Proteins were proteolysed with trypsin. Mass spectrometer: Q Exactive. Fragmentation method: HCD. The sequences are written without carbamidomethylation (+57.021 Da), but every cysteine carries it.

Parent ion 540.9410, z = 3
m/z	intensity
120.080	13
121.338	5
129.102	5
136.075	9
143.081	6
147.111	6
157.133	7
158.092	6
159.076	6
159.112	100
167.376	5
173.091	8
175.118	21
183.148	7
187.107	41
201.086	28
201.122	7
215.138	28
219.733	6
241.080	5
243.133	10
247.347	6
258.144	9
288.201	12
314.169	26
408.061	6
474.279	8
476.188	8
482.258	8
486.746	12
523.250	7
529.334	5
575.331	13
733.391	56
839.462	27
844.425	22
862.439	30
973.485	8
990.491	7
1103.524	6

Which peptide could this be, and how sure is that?
SVAELMQEGTTWLR
Match probability: 99%

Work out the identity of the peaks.
y1-NH3+ = 158.092; int(GT) = 159.076; a2+ = 159.112; int(AE-CO) = 173.091; y1+ = 175.118; b2+ = 187.107; int(AE) = 201.086; int(EL-CO) = 215.138; int(EL) = 243.133; b3+ = 258.144; y2+ = 288.201; int(AEL) = 314.169; y3+ = 474.279; b5-H2O+ = 482.258; y8-H2O++ = 486.746; y4+ = 575.331; y6+ = 733.391; y7-H2O+ = 844.425; y7+ = 862.439; y8+ = 990.491; y9-H2O+ = 1103.524

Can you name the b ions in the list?
b2 and b3.

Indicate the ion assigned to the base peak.
The peak at m/z 159.112 is a2+: the first 2 residues (SV), charge 1+, minus CO.